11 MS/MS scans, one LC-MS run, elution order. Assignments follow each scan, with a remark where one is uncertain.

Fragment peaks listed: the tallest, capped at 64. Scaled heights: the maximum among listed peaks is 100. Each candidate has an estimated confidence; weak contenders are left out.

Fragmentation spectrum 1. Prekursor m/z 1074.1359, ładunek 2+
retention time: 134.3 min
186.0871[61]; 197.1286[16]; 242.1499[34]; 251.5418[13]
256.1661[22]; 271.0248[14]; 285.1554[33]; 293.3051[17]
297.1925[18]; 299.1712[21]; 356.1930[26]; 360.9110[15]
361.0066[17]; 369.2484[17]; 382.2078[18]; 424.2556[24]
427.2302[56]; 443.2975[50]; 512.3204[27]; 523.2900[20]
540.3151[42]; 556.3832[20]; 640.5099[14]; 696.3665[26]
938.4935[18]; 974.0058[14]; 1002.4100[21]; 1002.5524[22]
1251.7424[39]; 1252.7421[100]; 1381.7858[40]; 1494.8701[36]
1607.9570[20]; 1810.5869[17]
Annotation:
443.2975  y4
556.3832  y5
1251.7424  y13
186.0871  b2
285.1554  b3
356.1930  b4
427.2302  b5
540.3151  b6
523.2900  b6-NH3
512.3204  a6
242.1499  int. VAA
256.1661  int. AAI
297.1925  int. PAK
299.1712  int. QVA
369.2484  int. AAII
1252.7421  y13 isotope
What it could be:
1. GQVAAIIIEPVAGNTGVIPAKK selected as M+1 (prob. 0.45)
2. GQVAAIIIEPVAGN(+0.98)TGVIPAKK (prob. 0.40)
Protein match: Glutamate-1-semialdehyde 2,1-aminomutase (hemL, Q8KAQ7)
Observed mass: 2146.257 Da (M+1 peak)

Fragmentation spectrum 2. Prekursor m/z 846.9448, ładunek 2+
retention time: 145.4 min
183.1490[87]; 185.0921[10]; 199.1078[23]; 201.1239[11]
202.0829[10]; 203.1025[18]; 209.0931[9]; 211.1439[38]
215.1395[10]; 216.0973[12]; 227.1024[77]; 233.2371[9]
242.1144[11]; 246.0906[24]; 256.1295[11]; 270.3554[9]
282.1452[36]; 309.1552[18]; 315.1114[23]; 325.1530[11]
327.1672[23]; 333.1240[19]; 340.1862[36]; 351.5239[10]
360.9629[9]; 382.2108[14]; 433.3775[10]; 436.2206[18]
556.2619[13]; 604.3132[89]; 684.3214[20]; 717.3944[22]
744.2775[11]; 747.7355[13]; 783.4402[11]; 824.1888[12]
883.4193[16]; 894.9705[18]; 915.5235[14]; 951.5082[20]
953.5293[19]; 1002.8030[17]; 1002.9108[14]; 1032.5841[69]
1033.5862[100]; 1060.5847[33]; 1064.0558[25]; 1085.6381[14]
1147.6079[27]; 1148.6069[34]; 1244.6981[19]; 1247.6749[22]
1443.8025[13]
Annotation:
1032.5841  y9
1147.6079  y10
246.0906  b2
333.1240  b3
315.1114  b3-H2O
1033.5862  y9 isotope
1148.6069  y10 isotope
What it could be:
1. MNSLVDPATIQALYR selected as M+1 (prob. 0.75)
Observed mass: 1691.875 Da (M+1 peak)

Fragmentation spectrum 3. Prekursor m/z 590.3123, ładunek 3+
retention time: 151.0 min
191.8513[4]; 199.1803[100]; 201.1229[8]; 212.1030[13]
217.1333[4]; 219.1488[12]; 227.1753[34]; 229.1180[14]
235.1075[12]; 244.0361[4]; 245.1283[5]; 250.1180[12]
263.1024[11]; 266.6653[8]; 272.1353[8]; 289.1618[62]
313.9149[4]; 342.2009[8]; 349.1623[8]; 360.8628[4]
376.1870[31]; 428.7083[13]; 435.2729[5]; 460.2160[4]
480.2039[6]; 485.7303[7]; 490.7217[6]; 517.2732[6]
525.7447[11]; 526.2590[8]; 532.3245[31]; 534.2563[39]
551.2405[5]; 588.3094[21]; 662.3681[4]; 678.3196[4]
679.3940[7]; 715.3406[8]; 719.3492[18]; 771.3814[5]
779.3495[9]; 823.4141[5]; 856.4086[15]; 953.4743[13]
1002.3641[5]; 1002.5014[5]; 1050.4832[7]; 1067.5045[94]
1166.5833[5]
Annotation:
289.1618  y2
517.2732  y4
588.3094  y5
719.3492  y6
856.4086  y7
428.7083  y7++
485.7303  y8++
1067.5045  y9
534.2563  y9++
1166.5833  y10
771.3814  y13++
227.1753  b2
272.1353  y2-NH3
1050.4832  y9-NH3
525.7447  y9-NH3++
199.1803  a2
201.1229  int. LD-CO
212.1030  int. PN
229.1180  int. LD
235.1075  int. DF-CO
263.1024  int. DF
342.2009  int. ILD
349.1623  int. PNH
376.1870  int. LDF
480.2039  int. PNHM
551.2405  int. PNHMA
What it could be:
1. LILDFVPNHMALDNR selected as M+1 (prob. 0.99)
Molecular formula: C79H126N22O22S
Backbone bonds with an ion: 9 of 14
Protein match: Alpha-amylase family protein (CT0340, Q8KFI6)
Observed mass: 1767.915 Da (M+1 peak)

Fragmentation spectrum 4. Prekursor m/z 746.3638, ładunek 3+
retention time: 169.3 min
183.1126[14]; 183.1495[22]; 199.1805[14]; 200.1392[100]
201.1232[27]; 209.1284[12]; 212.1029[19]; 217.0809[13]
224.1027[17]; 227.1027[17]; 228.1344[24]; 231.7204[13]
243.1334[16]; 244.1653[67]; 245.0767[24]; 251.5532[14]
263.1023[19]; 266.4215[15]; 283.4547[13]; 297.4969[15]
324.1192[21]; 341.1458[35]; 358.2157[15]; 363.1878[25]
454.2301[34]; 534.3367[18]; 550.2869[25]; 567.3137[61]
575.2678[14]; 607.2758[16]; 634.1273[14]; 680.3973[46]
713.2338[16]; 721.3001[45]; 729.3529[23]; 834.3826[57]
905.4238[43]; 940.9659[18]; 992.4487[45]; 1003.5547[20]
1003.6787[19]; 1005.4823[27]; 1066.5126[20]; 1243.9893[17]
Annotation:
363.1878  y3
721.3001  y6
834.3826  y7
905.4238  y8
992.4487  y9
212.1029  b2
341.1458  b3
454.2301  b4
567.3137  b5
680.3973  b6
324.1192  b3-NH3
550.2869  b5-NH3
What it could be:
1. NPELLIFDEATSALDNESEK selected as M+2 (prob. 0.99)
Molecular formula: C96H151N23O38
Backbone bonds with an ion: 10 of 19
Protein match: ABC transporter, ATP-binding protein (CT0215, Q8KFV5)
Observed mass: 2236.070 Da (M+2 peak)

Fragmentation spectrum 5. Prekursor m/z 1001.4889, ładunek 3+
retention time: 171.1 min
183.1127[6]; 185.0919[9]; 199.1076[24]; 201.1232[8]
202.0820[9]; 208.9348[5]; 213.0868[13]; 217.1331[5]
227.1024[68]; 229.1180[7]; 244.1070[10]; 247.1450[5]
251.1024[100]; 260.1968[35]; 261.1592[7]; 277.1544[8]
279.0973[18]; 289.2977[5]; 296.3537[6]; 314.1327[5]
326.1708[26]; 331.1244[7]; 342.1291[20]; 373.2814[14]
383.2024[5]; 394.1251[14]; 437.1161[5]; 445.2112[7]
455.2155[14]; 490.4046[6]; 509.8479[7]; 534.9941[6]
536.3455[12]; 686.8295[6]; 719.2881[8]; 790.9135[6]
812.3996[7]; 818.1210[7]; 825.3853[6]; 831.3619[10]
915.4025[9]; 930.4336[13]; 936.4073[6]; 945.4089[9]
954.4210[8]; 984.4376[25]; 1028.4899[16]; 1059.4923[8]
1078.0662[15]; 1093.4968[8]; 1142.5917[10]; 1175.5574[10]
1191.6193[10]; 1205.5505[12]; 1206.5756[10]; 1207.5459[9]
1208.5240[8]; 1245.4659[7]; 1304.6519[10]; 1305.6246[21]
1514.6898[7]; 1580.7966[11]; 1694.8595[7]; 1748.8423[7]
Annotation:
260.1968  y2
373.2814  y3
536.3455  y4
1191.6193  y20++
279.0973  b2
394.1251  b3
719.2881  b6
251.1024  a2
326.1708  int. PEV
331.1244  int. ESN
342.1291  int. DPE
383.2024  int. PER
455.2155  int. PEVE
What it could be:
1. DYDPEVESNIFINPERGDFEVYILK selected as M+1 (prob. 0.75)
2. DYDPEVESNIFIN(+0.98)PERGDFEVYILK (prob. 0.15)
Protein match: Transcription termination/antitermination protein NusA (nusA, Q8KFT2)
Observed mass: 3001.445 Da (M+1 peak)

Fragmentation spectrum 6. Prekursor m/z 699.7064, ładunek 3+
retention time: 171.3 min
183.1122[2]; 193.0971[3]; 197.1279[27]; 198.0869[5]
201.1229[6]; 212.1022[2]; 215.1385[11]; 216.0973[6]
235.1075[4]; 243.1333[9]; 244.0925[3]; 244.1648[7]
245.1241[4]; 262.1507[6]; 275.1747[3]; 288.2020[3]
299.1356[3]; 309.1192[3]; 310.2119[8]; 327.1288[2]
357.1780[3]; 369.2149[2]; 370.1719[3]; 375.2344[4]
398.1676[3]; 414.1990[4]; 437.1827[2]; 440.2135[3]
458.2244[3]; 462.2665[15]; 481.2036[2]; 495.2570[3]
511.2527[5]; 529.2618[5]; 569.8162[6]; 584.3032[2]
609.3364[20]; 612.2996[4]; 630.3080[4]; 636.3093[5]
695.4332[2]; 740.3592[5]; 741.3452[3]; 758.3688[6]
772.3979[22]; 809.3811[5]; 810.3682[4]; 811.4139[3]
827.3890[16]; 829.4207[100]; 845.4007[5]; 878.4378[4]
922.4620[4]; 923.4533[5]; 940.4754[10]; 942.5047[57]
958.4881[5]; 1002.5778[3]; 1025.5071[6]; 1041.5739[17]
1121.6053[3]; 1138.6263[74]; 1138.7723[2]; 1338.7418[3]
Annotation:
262.1507  y2
375.2344  y3
462.2665  y4
609.3364  y5
772.3979  y6
829.4207  y7
942.5047  y8
1041.5739  y9
1138.6263  y10
569.8162  y10++
1338.7418  y12
243.1333  b2
357.1780  b3
458.2244  b4
529.2618  b5
630.3080  b6
758.3688  b8
845.4007  b9
958.4881  b10
245.1241  y2-NH3
811.4139  y7-H2O
1121.6053  y10-NH3
440.2135  b4-H2O
511.2527  b5-H2O
612.2996  b6-H2O
740.3592  b8-H2O
741.3452  b8-NH3
827.3890  b9-H2O
940.4754  b10-H2O
215.1385  a2
183.1122  int. SL-H2O
197.1279  int. PV
198.0869  int. NT-H2O
201.1229  int. SL
216.0973  int. NT
235.1075  int. FS
244.0925  int. EN
310.2119  int. LPV
369.2149  int. ASLP
What it could be:
1. IENTATGASLPVLGYFSLSR selected as M+1 (prob. 0.99)
Molecular formula: C94H150N24O30
Backbone bonds with an ion: 16 of 19
Protein match: SbsA Ig-like domain-containing protein (CT2013, Q8KAY5)
Observed mass: 2096.097 Da (M+1 peak)

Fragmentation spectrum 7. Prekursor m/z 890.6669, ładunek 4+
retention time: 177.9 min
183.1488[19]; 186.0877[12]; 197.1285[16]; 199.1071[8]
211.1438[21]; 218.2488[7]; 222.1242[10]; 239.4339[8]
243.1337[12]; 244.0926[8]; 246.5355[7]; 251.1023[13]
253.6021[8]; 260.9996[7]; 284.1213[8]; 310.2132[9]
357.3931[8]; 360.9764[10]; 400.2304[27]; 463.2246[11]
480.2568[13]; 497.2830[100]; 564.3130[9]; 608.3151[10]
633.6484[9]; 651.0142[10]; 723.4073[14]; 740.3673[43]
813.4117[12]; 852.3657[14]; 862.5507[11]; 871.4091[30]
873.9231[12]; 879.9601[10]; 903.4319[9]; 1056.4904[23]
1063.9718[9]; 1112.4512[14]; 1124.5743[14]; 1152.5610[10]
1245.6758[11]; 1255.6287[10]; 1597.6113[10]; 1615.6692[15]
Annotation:
400.2304  y4
497.2830  y5
740.3673  y7
871.4091  y8
1056.4904  y10
852.3657  b7
1112.4512  b9
480.2568  y5-NH3
608.3151  y6-H2O
1063.9718  b19-NH3++
186.0877  int. GQ
244.0926  int. NE
What it could be:
1. EGNDLWHEMMESGVIDKTALVFGQMNEPPGAR selected as M+1 (prob. 0.90)
Molecular formula: C153H236N42O50S3
Backbone bonds with an ion: 7 of 31
Protein match: ATP synthase subunit beta 2 (atpD2, Q8KAC9)
Observed mass: 3558.638 Da (M+1 peak)

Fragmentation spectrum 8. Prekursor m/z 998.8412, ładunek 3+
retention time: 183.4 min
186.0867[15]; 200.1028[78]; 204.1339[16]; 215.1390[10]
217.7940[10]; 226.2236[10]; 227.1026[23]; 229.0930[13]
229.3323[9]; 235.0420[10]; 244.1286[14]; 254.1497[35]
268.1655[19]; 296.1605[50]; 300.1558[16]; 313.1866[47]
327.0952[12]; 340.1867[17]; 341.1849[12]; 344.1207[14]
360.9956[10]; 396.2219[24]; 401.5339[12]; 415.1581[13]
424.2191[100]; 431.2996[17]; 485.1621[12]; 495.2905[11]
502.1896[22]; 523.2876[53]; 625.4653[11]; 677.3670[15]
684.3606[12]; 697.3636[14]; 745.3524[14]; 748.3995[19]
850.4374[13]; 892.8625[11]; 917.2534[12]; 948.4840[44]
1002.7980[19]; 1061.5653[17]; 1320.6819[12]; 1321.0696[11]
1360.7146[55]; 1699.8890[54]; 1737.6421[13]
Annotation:
204.1339  y2
431.2996  y4
677.3670  y6
748.3995  y7
948.4840  y9
1061.5653  y10
1360.7146  y13
1699.8890  y16
296.1605  b3
424.2191  b4
523.2876  b5
268.1655  a3
396.2219  a4
495.2905  a5
186.0867  int. AN
200.1028  int. AQ
215.1390  int. TI
227.1026  int. PE
229.0930  int. NN
244.1286  int. DK
300.1558  int. EIG
313.1866  int. IAQ
340.1867  int. PEI
344.1207  int. NND
415.1581  int. ANND
What it could be:
1. (-18.01)-EIAQVGTISANNDPEIGELIAEAMDKVGK (prob. 0.35)
Observed mass: 2993.502 Da

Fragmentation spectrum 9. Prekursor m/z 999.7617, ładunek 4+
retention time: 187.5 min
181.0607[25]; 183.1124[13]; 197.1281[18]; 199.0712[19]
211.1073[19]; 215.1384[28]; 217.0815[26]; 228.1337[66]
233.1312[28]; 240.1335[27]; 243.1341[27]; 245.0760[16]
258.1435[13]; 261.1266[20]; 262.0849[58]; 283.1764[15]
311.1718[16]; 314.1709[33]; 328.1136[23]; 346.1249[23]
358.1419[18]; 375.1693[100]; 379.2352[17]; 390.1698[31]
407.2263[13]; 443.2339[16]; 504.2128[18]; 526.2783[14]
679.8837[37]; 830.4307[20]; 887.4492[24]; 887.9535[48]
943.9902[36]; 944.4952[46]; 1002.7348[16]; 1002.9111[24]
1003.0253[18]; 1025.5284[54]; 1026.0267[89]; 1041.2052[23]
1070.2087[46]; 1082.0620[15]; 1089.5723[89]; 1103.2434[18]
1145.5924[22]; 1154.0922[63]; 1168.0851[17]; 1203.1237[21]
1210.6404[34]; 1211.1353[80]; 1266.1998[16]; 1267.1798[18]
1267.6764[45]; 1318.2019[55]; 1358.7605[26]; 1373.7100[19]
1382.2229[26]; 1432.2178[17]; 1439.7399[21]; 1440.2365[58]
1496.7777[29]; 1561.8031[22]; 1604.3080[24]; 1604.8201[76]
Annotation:
1358.7605  y11
679.8837  y11++
830.4307  y14++
887.4492  y15++
943.9902  y16++
1025.5284  y17++
1089.5723  y18++
1154.0922  y19++
1210.6404  y20++
1267.1798  y21++
1382.2229  y23++
1439.7399  y24++
1604.3080  y27++
228.1337  b2
375.1693  b3
1168.0851  b20++
1145.5924  y19-NH3++
1373.7100  y23-NH3++
211.1073  b2-NH3
311.1718  b3-CH4SO
358.1419  b3-NH3
240.1335  int. AVS-H2O
258.1435  int. AVS
314.1709  int. LEA
328.1136  int. DET-H2O
346.1249  int. DET
390.1698  int. M(+15.99)LE
504.2128  int. NM(+15.99)LE
887.9535  y15++ isotope
944.4952  y16++ isotope
1026.0267  y17++ isotope
1211.1353  y20++ isotope
1267.6764  y21++ isotope
1440.2365  y24++ isotope
1604.8201  y27++ isotope
What it could be:
1. INM(+15.99)LEAVSELDETLLEKYLNGEDITEEEIRTVLR selected as M+2 (prob. 0.90)
Molecular formula: C172H285N43O63S
Backbone bonds with an ion: 14 of 33
Protein match: Elongation factor G (fusA-1, Q8KAG9)
Observed mass: 3995.018 Da (M+2 peak)

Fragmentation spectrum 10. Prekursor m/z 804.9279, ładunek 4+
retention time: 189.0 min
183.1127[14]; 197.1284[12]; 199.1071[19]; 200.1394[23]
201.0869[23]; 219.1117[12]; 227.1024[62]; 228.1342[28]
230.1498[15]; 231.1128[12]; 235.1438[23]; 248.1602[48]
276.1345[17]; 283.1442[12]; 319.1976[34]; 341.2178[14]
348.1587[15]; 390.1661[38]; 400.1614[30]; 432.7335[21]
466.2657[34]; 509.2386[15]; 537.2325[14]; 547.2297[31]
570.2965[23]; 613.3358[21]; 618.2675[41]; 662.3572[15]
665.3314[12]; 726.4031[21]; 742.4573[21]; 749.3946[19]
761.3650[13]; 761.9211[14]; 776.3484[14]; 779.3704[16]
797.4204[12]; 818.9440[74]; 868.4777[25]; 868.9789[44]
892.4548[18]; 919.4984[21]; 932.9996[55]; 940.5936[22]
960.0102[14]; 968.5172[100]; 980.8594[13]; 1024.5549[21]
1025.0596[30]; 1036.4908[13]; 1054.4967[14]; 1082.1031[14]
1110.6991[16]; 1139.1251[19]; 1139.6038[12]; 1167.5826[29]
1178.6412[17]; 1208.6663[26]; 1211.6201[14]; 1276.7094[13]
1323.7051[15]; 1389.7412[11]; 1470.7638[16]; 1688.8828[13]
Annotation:
248.1602  y2
319.1976  y3
466.2657  y4
613.3358  y5
1208.6663  y11
726.4031  y13++
761.9211  y14++
818.9440  y15++
868.4777  y16++
932.9996  y17++
968.5172  y18++
1025.0596  y19++
980.8594  y26+++
276.1345  b3
1054.4967  b9
1167.5826  b10
230.1498  y2-H2O
960.0102  y18-NH3++
1036.4908  b9-H2O
199.1071  int. PT
200.1394  int. NL-CO
201.0869  int. AE
219.1117  int. FA
227.1024  int. PE
228.1342  int. NL
341.2178  int. NLI
390.1661  int. PEY
537.2325  int. FPEY
665.3314  int. PEYFK
779.3704  int. PEYFKN
868.9789  y16++ isotope
What it could be:
1. AGFPEYFKNLIAEVNASRPTAVNLFFATK selected as M+1 (prob. 0.99)
Molecular formula: C151H227N37O41
Backbone bonds with an ion: 14 of 28
Protein match: Methylthioribose-1-phosphate isomerase (mtnA, Q8KBH1)
Observed mass: 3215.682 Da (M+1 peak)

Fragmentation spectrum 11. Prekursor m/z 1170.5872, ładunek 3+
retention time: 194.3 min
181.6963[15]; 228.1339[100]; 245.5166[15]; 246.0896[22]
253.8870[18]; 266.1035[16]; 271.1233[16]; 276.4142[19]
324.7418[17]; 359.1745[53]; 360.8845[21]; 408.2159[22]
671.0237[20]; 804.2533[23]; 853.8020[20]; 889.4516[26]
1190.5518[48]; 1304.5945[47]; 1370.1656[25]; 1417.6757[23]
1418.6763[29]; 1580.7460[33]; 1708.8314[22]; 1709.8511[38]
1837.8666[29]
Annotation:
889.4516  y7
1190.5518  y10
1304.5945  y11
1417.6757  y12
1580.7460  y13
1708.8314  y14
1837.8666  y15
228.1339  b2
359.1745  b3
246.0896  int. NM
1418.6763  y12 isotope
What it could be:
1. INMLEAVSELDETLLEKYLNGEDITEEEIR selected as M+1 (prob. 0.90)
Molecular formula: C151H246N36O57S
Backbone bonds with an ion: 9 of 29
Protein match: Elongation factor G (fusA-1, Q8KAG9)
Observed mass: 3508.740 Da (M+1 peak)

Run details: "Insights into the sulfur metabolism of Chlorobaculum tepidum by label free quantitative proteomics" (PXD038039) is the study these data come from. Sample source (organism): Chlorobaculum tepidum TLS. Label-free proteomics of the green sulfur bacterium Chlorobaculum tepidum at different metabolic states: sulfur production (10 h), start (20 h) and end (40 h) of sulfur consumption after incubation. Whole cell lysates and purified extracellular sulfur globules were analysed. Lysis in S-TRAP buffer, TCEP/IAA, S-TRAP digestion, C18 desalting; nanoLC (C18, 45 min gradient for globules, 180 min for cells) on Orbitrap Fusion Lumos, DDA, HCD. Recorded for this sample: material: whole cell lysate; time: 40 hours post incubation. The protease here was trypsin. The technique used to fragment the peptides was HCD.